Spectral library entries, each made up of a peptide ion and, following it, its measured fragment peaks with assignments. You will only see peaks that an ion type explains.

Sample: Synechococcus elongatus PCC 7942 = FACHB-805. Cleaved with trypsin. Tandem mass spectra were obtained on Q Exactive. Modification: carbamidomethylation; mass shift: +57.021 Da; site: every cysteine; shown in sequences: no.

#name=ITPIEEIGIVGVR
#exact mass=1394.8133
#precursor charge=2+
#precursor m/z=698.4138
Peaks
102.055 / 4 "immonium E"
143.118 / 5 "int(IG-CO)"
158.092 / 4 "y1-NH3"
171.113 / 9 "int(IG)"
175.119 / 17 "y1"
183.149 / 100 "int(PI-CO)"
187.144 / 22 "a2"
197.129 / 6 "b2-H2O"
199.108 / 5 "int(TP)"
211.144 / 39 "int(PI)"
215.139 / 14 "b2"
243.134 / 7 "int(IE)"
259.092 / 6 "int(EE)"
284.196 / 5 "a3"
294.181 / 3 "b3-H2O"
312.192 / 4 "b3"
314.182 / 4 "y3-NH3"
331.208 / 11 "y3"
340.187 / 16 "int(PIE)"
372.176 / 5 "int(IEE)"
413.249 / 3 "y4-NH3"
430.277 / 9 "y4"
441.233 / 4 "int(TPIE)"
469.229 / 19 "int(PIEE)"
543.360 / 7 "y5"
591.347 / 6 "y11^2"
600.382 / 42 "y6"
713.466 / 22 "y7"
842.509 / 24 "y8"
953.543 / 7 "y9-H2O"
971.551 / 72 "y9"
1084.634 / 18 "y10"
1181.688 / 29 "y11"
$$$$
Estimated confidence: 0.99

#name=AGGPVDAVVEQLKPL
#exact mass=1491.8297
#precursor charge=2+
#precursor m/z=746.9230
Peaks
101.071 / 16 "a2"
211.144 / 12 "y2-H2O"
229.154 / 100 "y2"
283.140 / 9 "b4"
354.213 / 14 "a5"
357.249 / 17 "y3"
382.208 / 7 "b5"
479.223 / 11 "b6-H2O"
497.235 / 7 "b6"
568.270 / 6 "b7"
667.338 / 7 "b8"
$$$$
Estimated confidence: 0.99

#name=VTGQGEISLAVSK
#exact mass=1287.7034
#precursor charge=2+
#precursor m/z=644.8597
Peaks
101.071 / 33 "immonium Q"
129.102 / 33 "y1-H2O"
130.086 / 13 "y1-NH3"
131.081 / 9 "int(TG-CO)"
141.066 / 11 "int(TG-H2O)"
147.113 / 19 "y1"
157.134 / 19 "int(LA-CO)"
159.076 / 26 "int(TG)"
169.061 / 25 "int(GE-H2O)"
173.128 / 100 "a2"
183.113 / 20 "b2-H2O"
185.128 / 46 "int(LA)"
186.087 / 38 "int(GQ)"
187.071 / 10 "int(GE)"
201.123 / 87 "b2"
216.134 / 17 "y2-H2O"
234.145 / 67 "y2"
240.134 / 22 "b3-H2O"
243.108 / 9 "int(GQG)"
243.134 / 23 "int(EI)"
258.144 / 12 "b3"
272.160 / 18 "int(SLA)"
287.134 / 15 "int(TGQ)"
300.156 / 12 "int(GEI)"
316.187 / 14 "y3-NH3"
333.213 / 31 "y3"
404.250 / 38 "y4"
507.283 / 11 "y10-H2O^2"
517.336 / 14 "y5"
604.366 / 54 "y6"
717.450 / 34 "y7"
846.491 / 13 "y8"
903.513 / 58 "y9"
1088.594 / 32 "y11"
$$$$
Estimated confidence: 0.99